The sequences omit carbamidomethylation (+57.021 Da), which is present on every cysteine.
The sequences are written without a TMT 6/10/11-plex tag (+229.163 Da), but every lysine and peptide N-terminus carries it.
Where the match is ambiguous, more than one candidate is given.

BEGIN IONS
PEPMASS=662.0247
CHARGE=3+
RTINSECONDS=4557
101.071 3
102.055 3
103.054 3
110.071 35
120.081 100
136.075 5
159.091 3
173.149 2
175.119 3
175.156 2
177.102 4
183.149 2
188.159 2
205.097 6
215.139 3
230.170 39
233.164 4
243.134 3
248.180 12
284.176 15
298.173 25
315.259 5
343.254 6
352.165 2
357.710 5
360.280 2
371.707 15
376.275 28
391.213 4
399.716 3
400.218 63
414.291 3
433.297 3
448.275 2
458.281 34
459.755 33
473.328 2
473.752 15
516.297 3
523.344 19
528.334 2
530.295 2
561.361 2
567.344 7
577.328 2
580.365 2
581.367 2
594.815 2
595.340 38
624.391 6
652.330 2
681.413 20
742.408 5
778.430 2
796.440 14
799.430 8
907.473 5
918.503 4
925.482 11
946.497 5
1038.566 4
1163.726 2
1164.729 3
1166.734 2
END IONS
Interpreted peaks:
| m/z | ion |
|---|---|
| 102.055 | imm(E) |
| 110.071 | imm(H) |
| 120.081 | imm(F) |
| 177.102 | FG-CO internal |
| 205.097 | FG internal |
| 215.139 | LE-CO internal |
| 230.170 | whole tag |
| 243.134 | LE internal |
| 298.173 | b3²⁺ |
| 315.259 | a1 |
| 343.254 | b1 |
| 352.165 | FGF internal |
| 371.707 | b4²⁺ |
| 376.275 | y1 |
| 391.213 | b5-H2O²⁺ |
| 400.218 | b5²⁺ |
| 458.281 | b2 |
| 473.752 | b6²⁺ |
| 523.344 | y2 |
| 530.295 | b7²⁺ |
| 567.344 | a3 |
| 577.328 | b3-H2O |
| 594.815 | b8²⁺ |
| 595.340 | b3 |
| 624.391 | y3 |
| 652.330 | b9²⁺ |
| 681.413 | y4 |
| 742.408 | b4 |
| 778.430 | y5-H2O |
| 796.440 | y5 |
| 799.430 | b5 |
| 907.473 | y6-H2O |
| 918.503 | a6 |
| 925.482 | y6 |
| 946.497 | b6 |
| 1038.566 | y7 |
Interpretation: IDHFGFLEDGTFK
Confidence in the match: confident
Mods: only the fixed ones
Calculated monoisotopic mass: 1983.0508 Da
Precursor error: +0.8 ppm
Share of listed intensity explained: 81%
Cleavages seen: 12 of 12
From protein: Lysosomal Pro-X carboxypeptidase (PRCP, A0A669EIA6)
Organism: Oreochromis niloticus
Precursor neutral mass: 1983.052 Da
Order not shown by the fragments: none

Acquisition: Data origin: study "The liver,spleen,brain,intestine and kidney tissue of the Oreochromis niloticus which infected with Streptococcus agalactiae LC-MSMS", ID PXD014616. Biological source: Oreochromis niloticus niloticus. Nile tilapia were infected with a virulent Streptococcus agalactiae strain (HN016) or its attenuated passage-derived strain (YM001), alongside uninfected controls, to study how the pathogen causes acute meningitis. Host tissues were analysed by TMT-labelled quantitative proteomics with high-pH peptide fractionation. Enzyme: trypsin. Which instrument and fragmentation? Q Exactive and HCD.